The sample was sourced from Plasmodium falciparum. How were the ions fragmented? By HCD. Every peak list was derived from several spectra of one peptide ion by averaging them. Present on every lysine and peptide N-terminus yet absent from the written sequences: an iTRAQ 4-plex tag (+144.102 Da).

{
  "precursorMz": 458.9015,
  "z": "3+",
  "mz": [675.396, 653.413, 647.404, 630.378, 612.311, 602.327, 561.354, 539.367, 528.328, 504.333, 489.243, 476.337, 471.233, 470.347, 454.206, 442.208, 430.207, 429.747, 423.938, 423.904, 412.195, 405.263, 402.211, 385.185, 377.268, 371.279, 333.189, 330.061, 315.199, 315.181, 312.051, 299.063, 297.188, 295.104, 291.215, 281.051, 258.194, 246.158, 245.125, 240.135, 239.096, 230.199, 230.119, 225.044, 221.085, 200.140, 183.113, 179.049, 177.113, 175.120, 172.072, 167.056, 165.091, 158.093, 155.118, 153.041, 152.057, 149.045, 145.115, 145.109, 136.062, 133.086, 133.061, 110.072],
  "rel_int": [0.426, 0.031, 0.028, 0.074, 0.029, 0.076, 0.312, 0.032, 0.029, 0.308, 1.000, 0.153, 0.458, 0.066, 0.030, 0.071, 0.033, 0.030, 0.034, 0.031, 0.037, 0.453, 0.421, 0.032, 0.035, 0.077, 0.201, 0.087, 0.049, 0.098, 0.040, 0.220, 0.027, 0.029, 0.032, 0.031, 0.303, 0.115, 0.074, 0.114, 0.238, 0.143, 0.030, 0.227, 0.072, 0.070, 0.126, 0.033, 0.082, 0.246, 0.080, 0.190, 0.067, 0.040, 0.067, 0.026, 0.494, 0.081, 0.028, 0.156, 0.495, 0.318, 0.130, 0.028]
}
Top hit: IFVGNISS[Phospho]SAR - fairly high
Formula: C54[13C]3H96N16[15N]O20P | Calculated mass: 1373.6826 Da | Cleavages seen: 8 of 10
Matched peaks: 489.243: y5-H3PO4+ | 405.263: b2+ | 675.396: b5+ | 402.211: y4-H3PO4+ | 561.354: b4+ | 504.333: b3+ | 258.194: b1+ | 175.120: y1+ | 333.189: y3+ | 145.109: cleaved tag | 476.337: a3+ | 230.199: a1+ | 246.158: y2+ | 315.181: y3-H2O+ | 172.072: internal GN | 602.327: y6-H3PO4+ | 245.125: y5-H3PO4++ | 158.093: y1-NH3+ | 377.268: a2+ | 647.404: a5+